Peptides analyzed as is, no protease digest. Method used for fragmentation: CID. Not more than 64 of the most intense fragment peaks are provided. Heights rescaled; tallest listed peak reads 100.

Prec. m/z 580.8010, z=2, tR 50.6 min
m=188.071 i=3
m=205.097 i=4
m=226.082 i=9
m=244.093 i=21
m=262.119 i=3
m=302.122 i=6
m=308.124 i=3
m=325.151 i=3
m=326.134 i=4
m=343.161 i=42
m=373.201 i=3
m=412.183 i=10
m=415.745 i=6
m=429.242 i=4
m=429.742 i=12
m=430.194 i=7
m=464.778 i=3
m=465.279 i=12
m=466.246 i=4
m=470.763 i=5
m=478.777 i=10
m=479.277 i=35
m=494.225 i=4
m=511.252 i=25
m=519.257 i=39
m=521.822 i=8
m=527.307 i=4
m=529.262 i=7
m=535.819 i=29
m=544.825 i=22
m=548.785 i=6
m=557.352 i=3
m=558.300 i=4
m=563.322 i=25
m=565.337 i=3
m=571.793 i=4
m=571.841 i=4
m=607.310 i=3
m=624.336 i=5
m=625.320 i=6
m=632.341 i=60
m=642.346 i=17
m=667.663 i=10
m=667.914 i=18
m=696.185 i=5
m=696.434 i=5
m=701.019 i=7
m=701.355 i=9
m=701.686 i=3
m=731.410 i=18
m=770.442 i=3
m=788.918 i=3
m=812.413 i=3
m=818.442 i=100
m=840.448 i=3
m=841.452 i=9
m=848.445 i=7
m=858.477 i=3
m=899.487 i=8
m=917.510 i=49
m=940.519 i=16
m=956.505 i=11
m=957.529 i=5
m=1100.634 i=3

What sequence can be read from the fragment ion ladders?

The precursor ion (m/z 580.8010, charge 2+) has a neutral mass of 1159.587 Da.

y ions in order from the C-terminus, measured from water plus a proton (19.018):
y1 205.097: +186.079 = W
y2 262.119: +57.022 = G
y4 519.257: +257.138 = perhaps E + K, or R + T (order unknown)
y5 632.341: +113.084 = L/I
y6 731.410: +99.069 = V
y7 818.442: +87.032 = S
y8 917.510: +99.068 = V
Subtract the last y ion from the whole peptide (MH+): 243.08 = perhaps D + Q, or E + N, or G + W (order unknown)

Reading from the N-terminal end, the b series starts at a proton (1.007):
b2 244.093: +243.086 = perhaps D + Q, or E + N, or G + W (order unknown)
b3 343.161: +99.068 = V
b4 430.194: +87.033 = S
b5 529.262: +99.068 = V
b6 642.346: +113.084 = L/I
b7 770.442: +128.096 = K
b8 899.487: +129.045 = E
b9 956.505: +57.018 = G
Mass difference, last b ion to MH+ minus H2O: 186.08 = W

Putting the steps together: {243.086}VSVLKEGW. This is not a full sequence. L stands for leucine or isoleucine, which have the same mass.

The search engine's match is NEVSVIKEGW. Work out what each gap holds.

- NE: calculated 243.086, observed 243.086
Its calculated mass is 1159.587 Da, and the precursor gives 1159.587.

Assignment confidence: 99%
What each peak is: 205.097 -> y1 | 226.082 -> b2-H2O | 244.093 -> b2 | 262.119 -> y2 | 325.151 -> b3-H2O | 326.134 -> b3-NH3 | 343.161 -> b3 | 412.183 -> b4-H2O | 430.194 -> b4 | 511.252 -> b5-H2O | 519.257 -> y4 | 529.262 -> b5 | 571.793 -> precursor-H2O 2+ | 624.336 -> b6-H2O | 625.320 -> b6-NH3 | 632.341 -> y5 | 642.346 -> b6 | 731.410 -> y6 | 770.442 -> b7 | 818.442 -> y7 | 899.487 -> b8 | 917.510 -> y8 | 956.505 -> b9